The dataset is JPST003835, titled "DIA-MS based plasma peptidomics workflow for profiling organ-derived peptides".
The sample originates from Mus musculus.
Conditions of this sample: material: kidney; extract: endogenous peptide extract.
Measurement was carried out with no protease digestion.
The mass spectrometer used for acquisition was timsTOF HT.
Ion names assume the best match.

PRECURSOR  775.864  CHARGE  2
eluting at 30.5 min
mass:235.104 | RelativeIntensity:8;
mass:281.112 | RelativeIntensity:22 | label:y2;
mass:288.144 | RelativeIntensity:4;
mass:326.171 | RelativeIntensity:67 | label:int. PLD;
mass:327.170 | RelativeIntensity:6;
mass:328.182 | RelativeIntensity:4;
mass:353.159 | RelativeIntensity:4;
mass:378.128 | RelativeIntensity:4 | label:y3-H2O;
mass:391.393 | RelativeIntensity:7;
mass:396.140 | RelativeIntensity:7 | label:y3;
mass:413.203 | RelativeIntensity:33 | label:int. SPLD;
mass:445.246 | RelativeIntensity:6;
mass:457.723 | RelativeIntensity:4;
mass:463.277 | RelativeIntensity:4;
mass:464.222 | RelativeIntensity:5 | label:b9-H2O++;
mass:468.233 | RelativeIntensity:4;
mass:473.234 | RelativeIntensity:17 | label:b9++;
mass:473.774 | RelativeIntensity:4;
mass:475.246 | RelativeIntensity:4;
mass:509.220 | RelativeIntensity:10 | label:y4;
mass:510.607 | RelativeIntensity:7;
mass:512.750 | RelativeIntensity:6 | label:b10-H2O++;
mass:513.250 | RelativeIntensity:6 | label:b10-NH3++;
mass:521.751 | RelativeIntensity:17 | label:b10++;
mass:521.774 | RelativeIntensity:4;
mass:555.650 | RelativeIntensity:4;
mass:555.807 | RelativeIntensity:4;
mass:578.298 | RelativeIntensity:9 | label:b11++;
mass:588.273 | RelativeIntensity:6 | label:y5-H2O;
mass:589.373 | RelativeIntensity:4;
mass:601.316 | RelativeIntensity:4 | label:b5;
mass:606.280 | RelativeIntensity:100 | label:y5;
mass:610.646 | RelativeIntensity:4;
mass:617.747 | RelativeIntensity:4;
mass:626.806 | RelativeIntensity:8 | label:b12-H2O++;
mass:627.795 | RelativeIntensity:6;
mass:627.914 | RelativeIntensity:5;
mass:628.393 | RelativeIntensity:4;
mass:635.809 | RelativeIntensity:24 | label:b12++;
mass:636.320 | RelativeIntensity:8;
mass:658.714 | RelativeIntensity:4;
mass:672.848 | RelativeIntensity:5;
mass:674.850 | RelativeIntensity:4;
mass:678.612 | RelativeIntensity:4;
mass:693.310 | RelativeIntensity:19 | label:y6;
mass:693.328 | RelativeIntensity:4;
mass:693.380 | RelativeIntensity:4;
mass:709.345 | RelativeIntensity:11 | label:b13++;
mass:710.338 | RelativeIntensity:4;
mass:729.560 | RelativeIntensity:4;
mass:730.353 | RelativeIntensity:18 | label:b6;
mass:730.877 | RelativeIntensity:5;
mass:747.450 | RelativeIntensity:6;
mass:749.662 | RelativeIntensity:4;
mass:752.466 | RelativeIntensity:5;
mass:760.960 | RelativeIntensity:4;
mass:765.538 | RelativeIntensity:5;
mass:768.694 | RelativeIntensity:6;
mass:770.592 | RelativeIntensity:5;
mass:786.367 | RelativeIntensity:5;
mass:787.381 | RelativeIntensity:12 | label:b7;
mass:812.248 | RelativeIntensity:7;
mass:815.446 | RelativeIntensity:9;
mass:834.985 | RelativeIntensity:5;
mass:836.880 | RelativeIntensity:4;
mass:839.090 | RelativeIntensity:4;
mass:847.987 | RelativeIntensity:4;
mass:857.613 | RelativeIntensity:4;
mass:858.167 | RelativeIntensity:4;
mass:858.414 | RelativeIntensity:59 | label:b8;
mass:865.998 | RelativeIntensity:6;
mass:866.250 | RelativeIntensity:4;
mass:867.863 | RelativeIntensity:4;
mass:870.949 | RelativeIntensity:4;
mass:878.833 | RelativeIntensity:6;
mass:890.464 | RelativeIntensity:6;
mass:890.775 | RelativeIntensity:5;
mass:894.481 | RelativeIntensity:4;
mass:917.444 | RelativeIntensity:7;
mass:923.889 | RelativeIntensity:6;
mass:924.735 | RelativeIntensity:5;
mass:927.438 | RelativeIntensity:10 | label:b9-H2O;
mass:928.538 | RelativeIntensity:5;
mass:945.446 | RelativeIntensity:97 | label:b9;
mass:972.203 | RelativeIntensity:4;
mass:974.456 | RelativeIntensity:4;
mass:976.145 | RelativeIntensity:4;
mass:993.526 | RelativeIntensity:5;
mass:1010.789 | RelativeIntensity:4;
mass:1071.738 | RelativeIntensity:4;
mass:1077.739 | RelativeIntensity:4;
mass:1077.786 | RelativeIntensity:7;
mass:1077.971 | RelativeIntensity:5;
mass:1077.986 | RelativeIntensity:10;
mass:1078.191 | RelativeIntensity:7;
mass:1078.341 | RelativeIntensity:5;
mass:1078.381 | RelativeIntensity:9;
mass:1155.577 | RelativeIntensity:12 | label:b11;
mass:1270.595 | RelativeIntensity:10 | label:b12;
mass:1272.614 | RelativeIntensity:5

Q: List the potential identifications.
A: ALMREEGASPLDFD
How sure: 99%

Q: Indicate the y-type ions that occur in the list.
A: y2, y3, y4, y5 and y6.

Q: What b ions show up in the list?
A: b5, b6, b7, b8, b9, b10, b11, b12 and b13.

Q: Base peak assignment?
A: Ion: y5. m/z: 606.280. Corresponds to the last 5 residues (PLDFD), charge 1+.

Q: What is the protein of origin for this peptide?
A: Vesicle-fusing ATPase (Nsf, P46460), residues 731 to 744.